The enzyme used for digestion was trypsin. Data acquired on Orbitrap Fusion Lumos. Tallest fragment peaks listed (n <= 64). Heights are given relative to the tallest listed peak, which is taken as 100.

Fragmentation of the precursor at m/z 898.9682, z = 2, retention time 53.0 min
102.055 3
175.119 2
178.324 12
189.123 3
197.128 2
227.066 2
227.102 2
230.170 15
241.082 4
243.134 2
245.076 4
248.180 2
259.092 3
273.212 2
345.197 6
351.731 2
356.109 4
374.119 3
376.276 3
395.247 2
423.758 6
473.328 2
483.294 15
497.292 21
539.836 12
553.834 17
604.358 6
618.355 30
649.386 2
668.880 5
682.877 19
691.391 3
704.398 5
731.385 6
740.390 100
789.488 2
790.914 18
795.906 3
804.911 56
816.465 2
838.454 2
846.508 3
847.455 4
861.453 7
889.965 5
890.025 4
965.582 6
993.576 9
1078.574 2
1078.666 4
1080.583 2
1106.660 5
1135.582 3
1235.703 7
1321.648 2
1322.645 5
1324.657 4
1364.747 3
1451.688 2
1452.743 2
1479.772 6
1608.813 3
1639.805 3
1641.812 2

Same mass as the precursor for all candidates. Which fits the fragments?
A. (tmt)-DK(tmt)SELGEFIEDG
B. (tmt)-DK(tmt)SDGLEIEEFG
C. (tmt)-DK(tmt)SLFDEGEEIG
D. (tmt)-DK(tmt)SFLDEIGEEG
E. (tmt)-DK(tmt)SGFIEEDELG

E, (tmt)-DK(tmt)SGFIEEDELG.

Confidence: 99%
Ions assigned:
* 102.055 = Imm-E
* 189.123 = y2
* 227.066 = int ED-H2O
* 230.170 = tag ion
* 241.082 = int EE-H2O
* 243.134 = int IE
* 245.076 = int ED
* 259.092 = int EE
* 345.197 = b1
* 356.109 = int EED-H2O
* 374.119 = int EED
* 553.834 = b6++
* 618.355 = b7++
* 649.386 = int K(tmt)SGF
* 682.877 = b8++
* 731.385 = b9-H2O++
* 740.390 = b9++
* 789.488 = b3
* 795.906 = b10-H2O++
* 804.911 = b10++
* 846.508 = b4
* 861.453 = b11++
* 889.965 = prec-H2O++
* 965.582 = a5
* 993.576 = b5
* 1078.666 = a6
* 1106.660 = b6
* 1235.703 = b7
* 1364.747 = b8
* 1452.743 = y11
* 1479.772 = b9
* 1608.813 = b10